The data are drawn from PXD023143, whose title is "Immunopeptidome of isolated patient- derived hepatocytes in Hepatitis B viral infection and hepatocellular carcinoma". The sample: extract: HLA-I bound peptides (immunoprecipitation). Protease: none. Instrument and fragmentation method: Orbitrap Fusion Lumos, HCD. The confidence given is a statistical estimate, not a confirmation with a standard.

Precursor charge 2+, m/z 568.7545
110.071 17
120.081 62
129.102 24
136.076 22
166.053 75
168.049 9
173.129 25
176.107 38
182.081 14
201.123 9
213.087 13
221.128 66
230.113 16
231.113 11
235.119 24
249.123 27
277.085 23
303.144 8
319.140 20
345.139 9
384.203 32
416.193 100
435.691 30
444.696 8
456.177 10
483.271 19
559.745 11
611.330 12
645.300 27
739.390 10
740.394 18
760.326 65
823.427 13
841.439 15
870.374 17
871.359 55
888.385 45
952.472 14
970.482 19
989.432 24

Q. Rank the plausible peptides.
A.
1) FTQDTQPHY 0.99

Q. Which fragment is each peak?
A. 110.071 H immonium | 120.081 F immonium | 136.076 Y immonium | 182.081 y_1 | 221.128 a_2 | 230.113 internal TQ | 231.113 b_2-H2O | 235.119 internal PH | 249.123 b_2 | 319.140 y_2 | 345.139 internal TQD | 416.193 y_3 | 435.691 y_7-H2O(2+) | 444.696 y_7(2+) | 559.745 precursor-H2O(2+) | 645.300 y_5 | 760.326 y_6 | 870.374 y_7-H2O | 871.359 y_7-NH3 | 888.385 y_7 | 989.432 y_8

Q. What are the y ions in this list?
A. y1, y2, y3, y5, y6, y7 and y8.